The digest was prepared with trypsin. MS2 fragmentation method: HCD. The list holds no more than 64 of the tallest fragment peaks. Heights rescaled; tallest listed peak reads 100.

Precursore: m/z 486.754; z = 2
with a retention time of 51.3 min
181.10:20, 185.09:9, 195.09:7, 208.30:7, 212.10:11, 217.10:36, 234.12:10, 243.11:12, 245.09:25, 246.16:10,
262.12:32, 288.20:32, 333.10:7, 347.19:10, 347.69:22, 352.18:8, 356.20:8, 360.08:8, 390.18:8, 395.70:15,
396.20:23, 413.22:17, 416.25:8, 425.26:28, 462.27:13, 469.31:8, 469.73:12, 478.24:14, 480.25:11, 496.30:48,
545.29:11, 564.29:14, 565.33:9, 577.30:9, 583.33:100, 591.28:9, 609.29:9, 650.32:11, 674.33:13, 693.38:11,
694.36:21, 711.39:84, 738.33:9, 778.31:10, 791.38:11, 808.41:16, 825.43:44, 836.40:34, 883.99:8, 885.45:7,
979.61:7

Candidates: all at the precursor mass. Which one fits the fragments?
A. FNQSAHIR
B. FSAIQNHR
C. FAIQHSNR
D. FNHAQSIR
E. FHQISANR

Option A: FNQSAHIR.

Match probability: 99%
Peak assignments: 234.12 = a2; 243.11 = NQ internal; 245.09 = b2-NH3; 262.12 = b2; 288.20 = y2; 347.19 = y6-H2O++; 347.69 = y6-NH3++; 356.20 = y6++; 390.18 = b3; 413.22 = y7++; 425.26 = y3; 478.24 = precursor-NH3++; 496.30 = y4; 565.33 = y5-H2O; 583.33 = y5; 693.38 = y6-H2O; 694.36 = y6-NH3; 711.39 = y6; 808.41 = y7-NH3; 825.43 = y7